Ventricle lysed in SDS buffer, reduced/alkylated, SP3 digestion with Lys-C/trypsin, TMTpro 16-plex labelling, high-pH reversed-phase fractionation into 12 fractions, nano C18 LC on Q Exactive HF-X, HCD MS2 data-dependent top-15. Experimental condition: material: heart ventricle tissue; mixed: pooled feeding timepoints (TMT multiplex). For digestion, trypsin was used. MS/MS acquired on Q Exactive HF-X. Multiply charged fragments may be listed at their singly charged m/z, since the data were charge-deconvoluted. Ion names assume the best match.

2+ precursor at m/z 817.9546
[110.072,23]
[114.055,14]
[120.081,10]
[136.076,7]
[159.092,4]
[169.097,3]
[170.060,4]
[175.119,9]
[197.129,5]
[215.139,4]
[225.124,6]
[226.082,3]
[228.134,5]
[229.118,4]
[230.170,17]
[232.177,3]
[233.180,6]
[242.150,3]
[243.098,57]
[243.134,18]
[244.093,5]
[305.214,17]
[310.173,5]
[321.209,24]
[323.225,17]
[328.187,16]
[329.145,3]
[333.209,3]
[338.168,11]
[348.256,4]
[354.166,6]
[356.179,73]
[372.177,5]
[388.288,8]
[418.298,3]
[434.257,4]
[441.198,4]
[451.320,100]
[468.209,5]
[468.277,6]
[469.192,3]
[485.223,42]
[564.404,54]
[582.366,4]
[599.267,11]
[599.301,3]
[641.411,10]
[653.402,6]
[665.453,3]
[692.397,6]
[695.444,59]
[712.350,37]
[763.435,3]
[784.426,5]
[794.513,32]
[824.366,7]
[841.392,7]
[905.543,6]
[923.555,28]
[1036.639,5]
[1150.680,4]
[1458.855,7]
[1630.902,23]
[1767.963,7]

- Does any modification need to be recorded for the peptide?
  Yes, it is modified: acetylation on the N-terminus and a TMTpro tag on K11.

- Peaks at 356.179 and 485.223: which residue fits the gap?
  The two peaks differ by 129.044; this matches glutamate (E), residue mass 129.043.

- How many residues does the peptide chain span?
  The peptide has 11 residues.

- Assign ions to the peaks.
  114.055 b1, 215.139 EL-CO internal, 225.124 EL-H2O internal, 226.082 EN-H2O internal, 228.134 NL internal, 229.118 EV internal, 243.098 b2, 243.134 EL internal, 244.093 EN internal, 305.214 intact tag, 328.187 a3, 338.168 b3-H2O, 354.166 ELE-H2O internal, 356.179 b3, 372.177 ELE internal, 451.320 y1, 485.223 b4, 564.404 y2, 599.267 b5, 695.444 y3, 712.350 b6, 794.513 y4, 824.366 b7-NH3, 841.392 b7, 905.543 y5-H2O, 923.555 y5, 1036.639 y6, 1150.680 y7

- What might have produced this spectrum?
    (+42.01)-AELENLEVMIK(+304.21) (0.99)